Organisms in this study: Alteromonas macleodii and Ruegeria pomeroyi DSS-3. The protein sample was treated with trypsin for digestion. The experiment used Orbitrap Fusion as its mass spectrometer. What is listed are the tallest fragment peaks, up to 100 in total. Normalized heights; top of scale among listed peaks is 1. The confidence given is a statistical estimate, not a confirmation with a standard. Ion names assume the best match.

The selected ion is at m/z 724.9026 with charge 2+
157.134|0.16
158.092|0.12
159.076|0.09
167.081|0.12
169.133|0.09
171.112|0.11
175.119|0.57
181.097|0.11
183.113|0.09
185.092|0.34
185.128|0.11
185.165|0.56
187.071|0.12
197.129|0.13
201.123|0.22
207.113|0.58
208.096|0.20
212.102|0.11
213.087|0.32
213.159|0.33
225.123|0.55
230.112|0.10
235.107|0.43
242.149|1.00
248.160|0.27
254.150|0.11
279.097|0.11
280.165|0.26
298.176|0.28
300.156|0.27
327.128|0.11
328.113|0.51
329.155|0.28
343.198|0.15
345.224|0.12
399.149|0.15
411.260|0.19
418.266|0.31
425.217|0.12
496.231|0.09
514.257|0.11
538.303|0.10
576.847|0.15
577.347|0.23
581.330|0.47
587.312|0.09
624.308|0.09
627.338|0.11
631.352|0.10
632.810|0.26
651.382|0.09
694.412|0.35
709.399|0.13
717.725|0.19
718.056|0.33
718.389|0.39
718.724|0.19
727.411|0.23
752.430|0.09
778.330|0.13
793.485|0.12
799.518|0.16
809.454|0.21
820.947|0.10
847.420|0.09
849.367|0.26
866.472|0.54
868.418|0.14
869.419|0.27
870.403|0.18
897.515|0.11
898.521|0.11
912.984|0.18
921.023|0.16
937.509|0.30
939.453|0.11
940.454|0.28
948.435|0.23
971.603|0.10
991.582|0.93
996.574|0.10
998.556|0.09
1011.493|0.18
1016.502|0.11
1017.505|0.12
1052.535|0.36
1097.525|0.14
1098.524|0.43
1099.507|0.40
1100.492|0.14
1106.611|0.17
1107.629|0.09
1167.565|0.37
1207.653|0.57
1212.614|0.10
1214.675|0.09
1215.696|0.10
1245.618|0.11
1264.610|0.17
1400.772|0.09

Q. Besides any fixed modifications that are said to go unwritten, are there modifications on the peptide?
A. No modification to report.

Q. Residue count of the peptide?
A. 13 amino acid residues.

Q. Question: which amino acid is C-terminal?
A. Lysine, symbol K.

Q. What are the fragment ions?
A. 248.16 -> y2 | 418.27 -> y4 | 581.33 -> y5 | 694.41 -> y6 | 793.49 -> y7 | 991.58 -> y9 | 1106.61 -> y10 | 1207.65 -> y11 | 242.15 -> b2 | 343.20 -> b3 | 225.12 -> b2-NH3 | 280.17 -> int. PTV-H2O | 298.18 -> int. PTV | 411.26 -> int. PTVI

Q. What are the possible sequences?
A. LQTDPTVIYGITK (confidence 99%)

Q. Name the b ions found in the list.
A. b2 and b3.

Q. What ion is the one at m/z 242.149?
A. m/z 242.149 is due to b2, that is, the first 2 residues (LQ), charge 1+.

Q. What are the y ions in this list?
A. y2, y4, y5, y6, y7, y9, y10 and y11.

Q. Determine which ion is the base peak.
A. What appears at m/z 242.149 is b2, namely the first 2 residues (LQ), charge 1+.